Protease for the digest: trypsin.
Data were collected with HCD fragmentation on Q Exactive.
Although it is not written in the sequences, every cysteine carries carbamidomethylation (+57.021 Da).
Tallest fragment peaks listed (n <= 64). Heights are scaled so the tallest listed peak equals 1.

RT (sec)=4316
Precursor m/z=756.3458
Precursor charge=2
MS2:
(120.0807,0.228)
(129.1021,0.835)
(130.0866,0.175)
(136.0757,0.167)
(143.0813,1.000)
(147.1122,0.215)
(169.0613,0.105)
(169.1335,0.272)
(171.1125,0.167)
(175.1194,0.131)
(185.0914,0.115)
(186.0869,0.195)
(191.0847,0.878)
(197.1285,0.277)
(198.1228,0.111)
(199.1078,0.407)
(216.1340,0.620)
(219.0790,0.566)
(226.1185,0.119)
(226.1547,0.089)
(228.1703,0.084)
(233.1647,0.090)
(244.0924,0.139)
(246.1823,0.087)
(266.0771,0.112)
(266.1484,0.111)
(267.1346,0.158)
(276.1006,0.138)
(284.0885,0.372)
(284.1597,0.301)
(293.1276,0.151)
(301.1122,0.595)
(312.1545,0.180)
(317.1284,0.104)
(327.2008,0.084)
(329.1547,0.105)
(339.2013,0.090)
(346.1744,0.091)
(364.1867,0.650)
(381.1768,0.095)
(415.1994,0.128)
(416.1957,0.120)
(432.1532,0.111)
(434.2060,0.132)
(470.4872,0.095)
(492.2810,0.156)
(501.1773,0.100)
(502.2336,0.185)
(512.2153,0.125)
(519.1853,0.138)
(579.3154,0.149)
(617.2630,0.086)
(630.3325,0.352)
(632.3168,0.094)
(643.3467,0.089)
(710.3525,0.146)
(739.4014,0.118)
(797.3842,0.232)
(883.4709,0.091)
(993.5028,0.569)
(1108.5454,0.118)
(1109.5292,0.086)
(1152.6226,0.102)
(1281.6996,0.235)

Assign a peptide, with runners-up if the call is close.
1) SMGQDPVSMSKPTF [99%]

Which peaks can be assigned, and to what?
ion	m/z
Imm-F	120.0807
a2+	191.0847
b2+	219.0790
int PVS-H2O	266.1484
y2+	267.1346
b3+	276.1006
int PVS	284.1597
int GQD	301.1122
int DPV	312.1545
int MGQ	317.1284
int KPT	327.2008
y3-H2O+	346.1744
y3+	364.1867
int PVSM	415.1994
int MGQD	432.1532
int SMSK	434.2060
y4+	492.2810
b5-H2O+	501.1773
int PVSMS	502.2336
b5+	519.1853
y5+	579.3154
y6+	710.3525
y7+	797.3842
y9+	993.5028

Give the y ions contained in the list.
y2, y3, y4, y5, y6, y7 and y9.

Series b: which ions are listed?
b2, b3 and b5.

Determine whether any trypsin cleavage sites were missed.
Zero.